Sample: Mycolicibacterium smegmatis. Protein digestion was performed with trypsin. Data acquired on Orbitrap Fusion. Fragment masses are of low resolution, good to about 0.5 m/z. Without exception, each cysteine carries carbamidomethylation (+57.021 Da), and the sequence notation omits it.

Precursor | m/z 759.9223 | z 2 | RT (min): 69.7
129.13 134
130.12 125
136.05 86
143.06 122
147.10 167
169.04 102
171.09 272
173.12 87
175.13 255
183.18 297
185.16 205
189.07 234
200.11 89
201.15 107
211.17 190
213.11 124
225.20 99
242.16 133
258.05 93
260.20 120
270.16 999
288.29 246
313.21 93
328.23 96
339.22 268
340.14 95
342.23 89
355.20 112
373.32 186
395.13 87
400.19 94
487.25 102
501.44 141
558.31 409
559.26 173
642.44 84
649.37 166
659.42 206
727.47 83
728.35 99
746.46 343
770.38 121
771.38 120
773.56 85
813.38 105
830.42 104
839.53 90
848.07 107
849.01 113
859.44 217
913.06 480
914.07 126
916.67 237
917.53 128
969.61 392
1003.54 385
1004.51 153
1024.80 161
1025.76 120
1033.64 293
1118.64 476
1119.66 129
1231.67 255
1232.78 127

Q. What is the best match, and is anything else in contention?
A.
#1 STVLDSGLSTGQLIK | secure

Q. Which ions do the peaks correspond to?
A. 270.16 b3-H2O | 1118.64 y11 | 558.31 y5 | 1003.54 y10 | 746.46 y7 | 171.09 b2-H2O | 1231.67 y12 | 288.29 b3 | 916.67 y9 | 189.07 b2 | 859.44 y8 | 659.42 y6 | 373.32 y3 | 559.26 y5 isotope | 147.10 y1 | 1004.51 y10 isotope | 501.44 y4 | 129.13 y1-H2O | 242.16 y2-H2O | 1119.66 y11 isotope | 917.53 y9 isotope | 1232.78 y12 isotope | 260.20 y2 or a3 | 355.20 y3-H2O

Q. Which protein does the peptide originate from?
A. Catalase-peroxidase 2 (katG2, A0QXX7), residues 468 to 482.

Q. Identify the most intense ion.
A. Identity of m/z 270.16: b3-H2O - the first 3 residues (STV), charge 1+ after loss of water.